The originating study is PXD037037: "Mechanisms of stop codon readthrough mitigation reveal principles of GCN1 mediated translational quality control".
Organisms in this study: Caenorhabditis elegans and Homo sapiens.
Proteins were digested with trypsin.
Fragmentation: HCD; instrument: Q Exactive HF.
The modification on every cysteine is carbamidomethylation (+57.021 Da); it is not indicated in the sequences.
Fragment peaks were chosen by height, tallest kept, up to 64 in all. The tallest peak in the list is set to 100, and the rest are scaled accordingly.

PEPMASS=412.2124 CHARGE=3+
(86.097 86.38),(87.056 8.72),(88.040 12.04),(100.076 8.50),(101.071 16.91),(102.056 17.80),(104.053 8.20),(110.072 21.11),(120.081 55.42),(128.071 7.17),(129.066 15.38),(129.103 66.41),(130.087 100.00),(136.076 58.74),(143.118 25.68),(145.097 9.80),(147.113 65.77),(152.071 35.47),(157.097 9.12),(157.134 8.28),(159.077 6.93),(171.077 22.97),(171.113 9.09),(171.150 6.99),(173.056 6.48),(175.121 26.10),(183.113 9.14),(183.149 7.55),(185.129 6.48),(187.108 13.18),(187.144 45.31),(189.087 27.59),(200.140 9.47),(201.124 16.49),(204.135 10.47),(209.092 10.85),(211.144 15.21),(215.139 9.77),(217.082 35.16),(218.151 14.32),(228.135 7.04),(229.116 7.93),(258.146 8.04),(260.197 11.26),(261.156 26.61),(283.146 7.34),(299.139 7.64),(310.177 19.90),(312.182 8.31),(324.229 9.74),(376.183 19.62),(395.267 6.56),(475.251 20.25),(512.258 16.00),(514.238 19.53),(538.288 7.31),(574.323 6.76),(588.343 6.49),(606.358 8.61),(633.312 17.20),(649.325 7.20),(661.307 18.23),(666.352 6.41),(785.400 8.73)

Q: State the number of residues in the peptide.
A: Peptide length = 12 residues.

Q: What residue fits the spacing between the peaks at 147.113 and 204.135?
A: The separation is 57.022, consistent with glycine (G) at residue mass 57.021.

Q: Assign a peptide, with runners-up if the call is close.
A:
1) DRNAGFVVDGGK (very strong)

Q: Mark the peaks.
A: y1-NH3 at 130.087; y1-H2O at 129.103; y1 at 147.113; imm F at 120.081; y3 at 261.156; y5 at 475.251; y4 at 376.183; b5 at 514.238; b6 at 661.307; a6 at 633.312; y2-NH3 at 187.108; a1 at 88.040; y2 at 204.135; imm N at 87.056; y6 at 574.323